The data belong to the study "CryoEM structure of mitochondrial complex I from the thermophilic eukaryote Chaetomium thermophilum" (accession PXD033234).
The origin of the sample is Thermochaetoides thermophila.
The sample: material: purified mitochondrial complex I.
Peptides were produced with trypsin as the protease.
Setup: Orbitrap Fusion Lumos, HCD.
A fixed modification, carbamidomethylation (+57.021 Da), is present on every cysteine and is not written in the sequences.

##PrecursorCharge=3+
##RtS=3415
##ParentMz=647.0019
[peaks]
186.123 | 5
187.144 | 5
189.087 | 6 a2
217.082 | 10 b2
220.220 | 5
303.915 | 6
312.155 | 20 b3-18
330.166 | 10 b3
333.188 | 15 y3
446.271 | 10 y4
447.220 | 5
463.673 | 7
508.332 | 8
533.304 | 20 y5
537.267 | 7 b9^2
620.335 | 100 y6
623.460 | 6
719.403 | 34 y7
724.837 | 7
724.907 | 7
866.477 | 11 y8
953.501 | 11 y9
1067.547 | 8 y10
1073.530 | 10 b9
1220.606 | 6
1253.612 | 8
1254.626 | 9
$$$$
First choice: DTLIDKWNSFVSSITGR (confidence 0.99)
PTMs: none | Precursor error: -0.4 ppm | Backbone bonds with an ion: 10 of 16 | Protein: Autophagy-related protein 6 (CTHT_0054680, G0SBT1) | Residues: 312-328 | Organism: Chaetomium thermophilum